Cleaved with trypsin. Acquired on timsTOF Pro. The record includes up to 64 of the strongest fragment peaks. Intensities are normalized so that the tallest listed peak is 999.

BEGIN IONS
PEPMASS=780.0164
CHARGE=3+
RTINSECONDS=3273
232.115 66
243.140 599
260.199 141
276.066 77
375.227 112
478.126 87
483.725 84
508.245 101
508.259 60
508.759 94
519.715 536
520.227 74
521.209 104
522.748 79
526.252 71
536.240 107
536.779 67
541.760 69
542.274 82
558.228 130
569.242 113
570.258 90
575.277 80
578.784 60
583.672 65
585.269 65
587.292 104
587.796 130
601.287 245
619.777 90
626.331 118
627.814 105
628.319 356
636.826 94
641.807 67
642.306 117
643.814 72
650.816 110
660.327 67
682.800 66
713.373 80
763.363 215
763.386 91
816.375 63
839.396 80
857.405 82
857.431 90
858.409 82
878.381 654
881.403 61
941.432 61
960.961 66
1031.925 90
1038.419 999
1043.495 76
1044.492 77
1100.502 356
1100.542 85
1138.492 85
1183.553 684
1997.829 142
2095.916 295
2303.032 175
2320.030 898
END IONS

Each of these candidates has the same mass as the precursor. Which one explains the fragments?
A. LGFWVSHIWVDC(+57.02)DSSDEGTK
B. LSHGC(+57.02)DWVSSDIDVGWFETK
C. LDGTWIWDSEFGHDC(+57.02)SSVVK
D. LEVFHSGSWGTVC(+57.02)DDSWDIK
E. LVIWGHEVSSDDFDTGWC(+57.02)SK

D, i.e. LEVFHSGSWGTVC(+57.02)DDSWDIK. The b and y ion matches total 0 for A, 0 for B, 0 for C, 16 for D and 1 for E.

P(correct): 99%
Peak annotations:
260.199,y2
375.227,y3
763.363,y6
878.381,y7
1038.419,y8
519.715,y8++
569.242,y9++
619.777,y10++
2095.916,y18
626.331,b5
713.373,b6
857.405,b8
1043.495,b9
1100.502,b10
601.287,b11++
650.816,b12++
839.396,b8-H2O
541.760,b10-H2O++
1183.553,b11-H2O
641.807,b12-H2O++
276.066,int C(+57.02)D
478.126,int C(+57.02)DDS
858.409,b8 isotope
1044.492,b9 isotope